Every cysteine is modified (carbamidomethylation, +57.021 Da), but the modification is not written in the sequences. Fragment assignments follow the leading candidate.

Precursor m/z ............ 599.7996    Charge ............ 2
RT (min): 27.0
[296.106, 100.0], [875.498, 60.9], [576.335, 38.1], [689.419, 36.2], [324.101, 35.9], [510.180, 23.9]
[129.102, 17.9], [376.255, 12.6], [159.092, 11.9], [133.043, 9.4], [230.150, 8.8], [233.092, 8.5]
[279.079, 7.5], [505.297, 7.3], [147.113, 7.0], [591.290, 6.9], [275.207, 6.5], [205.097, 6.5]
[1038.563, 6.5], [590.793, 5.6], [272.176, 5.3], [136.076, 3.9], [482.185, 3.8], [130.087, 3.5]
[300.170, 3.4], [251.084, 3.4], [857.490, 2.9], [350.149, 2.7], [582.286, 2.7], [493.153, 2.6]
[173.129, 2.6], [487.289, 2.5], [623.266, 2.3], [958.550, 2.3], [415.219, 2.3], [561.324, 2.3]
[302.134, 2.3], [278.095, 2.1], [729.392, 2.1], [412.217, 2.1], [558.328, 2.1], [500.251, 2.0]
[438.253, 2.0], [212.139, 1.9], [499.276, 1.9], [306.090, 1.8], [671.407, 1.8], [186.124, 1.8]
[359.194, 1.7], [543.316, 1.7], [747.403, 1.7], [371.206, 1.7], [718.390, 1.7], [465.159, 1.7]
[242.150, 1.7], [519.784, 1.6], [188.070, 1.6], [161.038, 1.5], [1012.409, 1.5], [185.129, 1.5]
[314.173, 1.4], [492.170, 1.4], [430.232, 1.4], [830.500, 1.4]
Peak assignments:
  129.102 y1-H2O
  130.087 y1-NH3
  133.043 a1
  136.076 imm Y
  147.113 y1
  159.092 imm W
  185.129 internal IA
  212.139 internal TK-H2O
  230.150 internal TK
  272.176 internal WI-CO
  275.207 y2
  296.106 a2
  300.170 internal WI
  302.134 internal AET
  306.090 b2-H2O
  314.173 internal IAE
  324.101 b2
  350.149 internal YW
  359.194 internal ETK
  371.206 internal WIA
  376.255 y3
  415.219 internal IAET
  430.232 internal AETK
  438.253 y7(2+)
  482.185 a3
  487.289 y4-H2O
  492.170 b3-H2O
  500.251 internal WIAE
  505.297 y4
  510.180 b3
  519.784 y8(2+)
  558.328 y5-H2O
  576.335 y5
  590.793 p-H2O(2+)
  591.290 p-NH3(2+)
  623.266 b4
  671.407 y6-H2O
  689.419 y6
  857.490 y7-H2O
  875.498 y7
  1038.563 y8
Top candidate: CYWIAETKK
Reliability: 99%
Runners-up: none
PTMs: only the fixed ones | Calculated monoisotopic mass: 1197.5852 Da | Matched intensity: 88% | Cleavages seen: 8 of 8 | Measured neutral mass: 1197.585 Da | Order not shown by the fragments: none

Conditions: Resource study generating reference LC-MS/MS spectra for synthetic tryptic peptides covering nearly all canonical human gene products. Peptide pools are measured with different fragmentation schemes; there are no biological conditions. The sample: run type: standard. MS2 fragmentation method: HCD. Material: synthetic peptides.